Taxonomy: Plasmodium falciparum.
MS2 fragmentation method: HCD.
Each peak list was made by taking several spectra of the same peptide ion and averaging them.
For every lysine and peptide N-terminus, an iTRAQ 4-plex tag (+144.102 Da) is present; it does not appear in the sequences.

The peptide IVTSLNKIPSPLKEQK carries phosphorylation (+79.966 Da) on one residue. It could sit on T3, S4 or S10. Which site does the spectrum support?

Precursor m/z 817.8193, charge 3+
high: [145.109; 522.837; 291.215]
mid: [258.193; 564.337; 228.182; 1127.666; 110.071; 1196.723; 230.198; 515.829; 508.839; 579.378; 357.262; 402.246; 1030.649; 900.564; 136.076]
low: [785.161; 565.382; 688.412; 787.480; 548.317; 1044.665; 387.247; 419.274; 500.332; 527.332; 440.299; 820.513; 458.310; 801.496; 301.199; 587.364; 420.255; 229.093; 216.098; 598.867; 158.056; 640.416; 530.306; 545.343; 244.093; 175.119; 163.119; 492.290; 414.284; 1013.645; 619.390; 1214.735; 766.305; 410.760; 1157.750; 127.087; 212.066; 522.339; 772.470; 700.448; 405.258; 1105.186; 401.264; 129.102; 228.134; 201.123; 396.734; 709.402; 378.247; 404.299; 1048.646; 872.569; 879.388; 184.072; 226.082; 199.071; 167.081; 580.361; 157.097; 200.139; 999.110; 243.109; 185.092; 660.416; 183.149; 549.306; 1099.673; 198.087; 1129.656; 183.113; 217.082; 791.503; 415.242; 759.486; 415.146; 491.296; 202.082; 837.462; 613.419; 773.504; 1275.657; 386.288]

With the modification on S10 there is a fit to b7^2+ at 522.837, b8^2+ at 579.378 and b7 at 1044.665; with it on S4 there is not. Modification at S10 explains b7^2+ at 522.837, b8^2+ at 579.378 and b7 at 1044.665; modification at T3 does not. The location is S10: IVTSLNKIPS[Phospho]PLKEQK.

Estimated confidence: 0.99
Peak identities:
291.22,y1
419.27,y2
548.32,y3
820.51,y4
410.76,y4^2+
1030.65,y6
515.83,y6^2+
258.19,b1
357.26,b2
458.31,b3
545.34,b4
772.47,b6
1044.67,b7
522.84,b7^2+
1157.75,b8
579.38,b8^2+
401.26,y2-18
402.25,y2-17
530.31,y3-18
1099.67,y7-98
1196.72,y8-98
598.87,y8-98^2+
791.50,y10-98^2+
999.11,y14-98^2+
1048.65,y15-98^2+
440.30,b3-18
527.33,b4-18
640.42,b5-18
619.39,b9-17^2+
230.20,a1
785.16,p-98^3+
183.11,internal-VT-18
200.14,internal-LN-28
201.12,internal-VT
228.13,internal-LN
386.29,internal-KI
387.25,internal-NK
500.33,internal-LNK
587.36,internal-SLNK
613.42,internal-LNKI
145.11,intact tag